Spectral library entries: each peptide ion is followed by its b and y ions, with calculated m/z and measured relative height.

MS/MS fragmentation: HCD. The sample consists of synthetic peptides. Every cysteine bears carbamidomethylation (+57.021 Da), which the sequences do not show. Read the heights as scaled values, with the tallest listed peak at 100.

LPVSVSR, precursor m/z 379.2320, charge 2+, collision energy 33
175.119 7 (y1) / 211.144 8 (b2) / 262.151 3 (y2)
322.690 31 (y6(2+)) / 361.219 7 (y3) / 448.251 100 (y4)
547.320 70 (y5) / 644.373 35 (y6)

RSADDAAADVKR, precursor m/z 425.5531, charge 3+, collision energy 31
175.119 18 (y1) / 201.645 18 (y3(2+)) / 215.606 2 (b4(2+))
259.158 11 (y4(2+)) / 273.119 5 (b5(2+)) / 294.677 27 (y5(2+))
303.214 17 (y2) / 308.638 8 (b6(2+)) / 315.178 5 (b3)
330.195 19 (y6(2+)) / 344.156 2 (b7(2+)) / 365.714 4 (y7(2+))
402.282 30 (y3) / 430.204 18 (b4) / 517.309 57 (y4)
545.231 100 (b5) / 559.775 1 (y11(2+)) / 588.346 80 (y5)
616.269 89 (b6) / 659.383 30 (y6) / 687.306 40 (b7)
730.421 1 (y7) / 758.343 2 (b8) / 873.370 7 (b9)

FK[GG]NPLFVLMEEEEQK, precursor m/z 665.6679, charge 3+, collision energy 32
147.113 12 (y1) / 275.171 11 (y2) / 301.158 5 (b4(2+))
357.700 9 (b5(2+)) / 390.214 4 (b2) / 404.214 12 (y3)
431.235 26 (b6(2+)) / 461.695 5 (y7(2+)) / 480.769 16 (b7(2+))
504.257 27 (b3) / 533.257 18 (y4) / 601.309 10 (b4)
602.831 4 (b9(2+)) / 662.299 29 (y5) / 714.393 48 (b5)
791.342 63 (y6) / 861.462 75 (b6) / 922.382 100 (y7)
960.530 55 (b7) / 1035.466 57 (y8) / 1073.614 11 (b8)
1134.535 15 (y9) / 1281.603 13 (y10)

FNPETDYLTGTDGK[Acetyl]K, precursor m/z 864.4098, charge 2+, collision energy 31
147.113 13 (y1) / 262.119 38 (b2) / 317.218 6 (y2)
374.240 43 (y3) / 489.267 20 (y4) / 590.314 12 (y5)
647.336 69 (y6) / 733.854 94 (y13(2+)) / 748.384 100 (y7)
861.468 61 (y8) / 1024.531 55 (y9) / 1139.558 44 (y10)
1240.606 84 (y11) / 1466.701 52 (y13)